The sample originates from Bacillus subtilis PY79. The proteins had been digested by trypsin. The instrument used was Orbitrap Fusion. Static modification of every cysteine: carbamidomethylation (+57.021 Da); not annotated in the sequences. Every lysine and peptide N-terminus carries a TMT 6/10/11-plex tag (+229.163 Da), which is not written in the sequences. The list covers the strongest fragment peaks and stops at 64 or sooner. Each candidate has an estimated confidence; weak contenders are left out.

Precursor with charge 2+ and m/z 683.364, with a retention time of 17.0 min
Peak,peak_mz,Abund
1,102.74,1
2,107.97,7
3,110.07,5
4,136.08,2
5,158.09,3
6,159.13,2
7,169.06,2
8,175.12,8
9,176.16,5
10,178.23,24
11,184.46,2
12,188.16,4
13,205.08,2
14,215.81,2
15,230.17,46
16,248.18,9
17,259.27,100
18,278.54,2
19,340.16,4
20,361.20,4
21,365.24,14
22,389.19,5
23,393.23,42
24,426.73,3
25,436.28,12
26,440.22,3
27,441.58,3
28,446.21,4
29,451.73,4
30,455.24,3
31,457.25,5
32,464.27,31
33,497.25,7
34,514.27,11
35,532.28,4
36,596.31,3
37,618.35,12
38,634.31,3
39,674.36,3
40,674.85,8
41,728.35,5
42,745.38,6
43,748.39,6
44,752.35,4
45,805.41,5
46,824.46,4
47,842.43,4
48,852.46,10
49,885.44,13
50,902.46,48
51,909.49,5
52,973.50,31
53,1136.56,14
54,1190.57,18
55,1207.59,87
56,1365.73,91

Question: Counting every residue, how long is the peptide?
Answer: It contains 11 residues.

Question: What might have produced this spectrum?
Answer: YAPGPHGPGQR
Estimated confidence: very high, 99%

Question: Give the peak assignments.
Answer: 110.07 = imm H; 136.08 = imm Y; 158.09 = y1-NH3; 175.12 = y1; 230.17 = cleaved tag; 340.16 = int(GPGQ); 365.24 = a1; 389.19 = int(PGPH); 393.23 = b1; 426.73 = b6^2+; 436.28 = a2; 440.22 = y4-NH3; 446.21 = int(PGPHG); 451.73 = y9^2+; 455.24 = b7^2+; 457.25 = y4; 464.27 = b2; 497.25 = y5-NH3; 514.27 = y5; 532.28 = b9^2+; 596.31 = b10^2+; 618.35 = b4; 634.31 = y6-NH3; 674.36 = precursor-H2O^2+; 674.85 = precursor-NH3^2+; 748.39 = y7; 805.41 = y8; 824.46 = a6; 852.46 = b6; 885.44 = y9-NH3; 902.46 = y9; 909.49 = b7; 973.50 = y10; 1365.73 = precursor

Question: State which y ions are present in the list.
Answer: y1, y4, y5, y7, y8, y9 and y10.